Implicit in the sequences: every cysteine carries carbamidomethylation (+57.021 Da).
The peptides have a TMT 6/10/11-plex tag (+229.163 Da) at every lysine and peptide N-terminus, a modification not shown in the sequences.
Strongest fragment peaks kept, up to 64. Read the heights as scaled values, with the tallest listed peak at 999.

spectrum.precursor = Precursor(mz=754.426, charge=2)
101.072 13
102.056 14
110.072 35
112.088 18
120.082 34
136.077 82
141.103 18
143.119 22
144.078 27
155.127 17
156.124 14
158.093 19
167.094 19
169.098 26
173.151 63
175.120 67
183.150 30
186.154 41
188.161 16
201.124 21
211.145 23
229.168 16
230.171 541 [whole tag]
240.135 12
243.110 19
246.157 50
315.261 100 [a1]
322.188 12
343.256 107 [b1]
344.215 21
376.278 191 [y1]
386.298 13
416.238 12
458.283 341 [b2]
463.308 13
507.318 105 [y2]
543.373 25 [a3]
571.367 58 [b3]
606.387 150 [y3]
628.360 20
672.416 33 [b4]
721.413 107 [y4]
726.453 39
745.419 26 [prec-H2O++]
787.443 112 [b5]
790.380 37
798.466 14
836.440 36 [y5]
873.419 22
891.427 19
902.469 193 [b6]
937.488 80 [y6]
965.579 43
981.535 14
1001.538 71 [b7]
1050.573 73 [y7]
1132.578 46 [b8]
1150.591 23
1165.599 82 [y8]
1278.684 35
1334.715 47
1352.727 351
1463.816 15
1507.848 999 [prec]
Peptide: IDITDDVMK - high
Mods: only the fixed ones; Formula: C60[13C]8H116N12[15N]2O21S; Theoretical neutral mass: 1506.8369 Da; Explained intensity: 70%; Backbone bonds with an ion: 8 of 8; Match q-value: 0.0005; Protein: Hypothetical outer membrane protein (H16_A2046, Q0KA25); Position in protein: 160-168; Protein's organism: Cupriavidus necator; Neutral mass: 1506.837 Da

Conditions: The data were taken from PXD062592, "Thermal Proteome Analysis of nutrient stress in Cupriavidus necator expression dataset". Taxon: Cupriavidus necator H16. Sample conditions: strain: H16; material: cells. Proteins were proteolysed with trypsin. The measurements were made on Q Exactive. Where isotope peaks gave a fragment's charge, it was converted to its singly charged m/z.